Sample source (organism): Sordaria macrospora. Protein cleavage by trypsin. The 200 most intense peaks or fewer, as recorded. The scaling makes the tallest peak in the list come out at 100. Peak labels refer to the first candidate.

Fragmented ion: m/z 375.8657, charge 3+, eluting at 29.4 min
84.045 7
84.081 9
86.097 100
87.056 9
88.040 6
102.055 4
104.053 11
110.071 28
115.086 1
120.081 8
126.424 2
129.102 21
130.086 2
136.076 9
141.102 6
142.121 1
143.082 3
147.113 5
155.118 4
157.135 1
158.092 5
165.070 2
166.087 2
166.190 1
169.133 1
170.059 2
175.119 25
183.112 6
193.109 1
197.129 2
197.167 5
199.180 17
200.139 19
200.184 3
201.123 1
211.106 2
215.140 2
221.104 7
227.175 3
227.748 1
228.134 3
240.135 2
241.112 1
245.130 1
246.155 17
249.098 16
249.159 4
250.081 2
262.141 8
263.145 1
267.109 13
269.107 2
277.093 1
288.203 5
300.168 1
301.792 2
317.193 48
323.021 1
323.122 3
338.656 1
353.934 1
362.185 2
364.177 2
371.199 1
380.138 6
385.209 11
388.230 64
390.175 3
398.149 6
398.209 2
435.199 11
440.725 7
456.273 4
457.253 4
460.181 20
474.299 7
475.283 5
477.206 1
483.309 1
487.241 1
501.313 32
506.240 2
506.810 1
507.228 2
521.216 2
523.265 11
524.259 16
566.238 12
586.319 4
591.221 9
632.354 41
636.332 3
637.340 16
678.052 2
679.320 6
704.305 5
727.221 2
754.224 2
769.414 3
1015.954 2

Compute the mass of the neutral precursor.
A neutral mass of 1124.575 Da follows from (m/z − 1.00728) × 3.

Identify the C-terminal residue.
Residue: arginine (R).

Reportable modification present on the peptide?
Nope.

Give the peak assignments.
[(175.12, "y1 +R"), (246.16, "y2 +A"), (317.19, "y3 +A"), (388.23, "y4 +A"), (501.31, "y5 +L"), (632.35, "y6 +M"), (769.41, "y7 +H"), (385.21, "y7^2"), (228.13, "b2 +NL"), (440.73, "b8^2"), (158.09, "y1-NH3"), (300.17, "y3-NH3"), (371.20, "y4-NH3"), (211.11, "b2-NH3"), (477.21, "b4-NH3"), (87.06, "a1"), (200.14, "a2"), (115.09, "AA-CO internal"), (143.08, "AA internal"), (241.11, "HM-CO internal"), (245.13, "ML internal"), (249.10, "EH-H2O internal"), (267.11, "EH internal"), (269.11, "HM internal"), (380.14, "EHM-H2O internal"), (398.15, "EHM internal"), (84.05, "imm E-H2O"), (86.10, "imm L/I"), (102.06, "imm E"), (104.05, "imm M"), (110.07, "imm H")]

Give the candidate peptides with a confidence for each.
NLEHMLAAAR 99%

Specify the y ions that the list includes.
y1, y2, y3, y4, y5, y6 and y7.

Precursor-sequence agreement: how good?
The theoretical m/z is 375.8660, which gives an error of -0.7 ppm.

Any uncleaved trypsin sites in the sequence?
None present.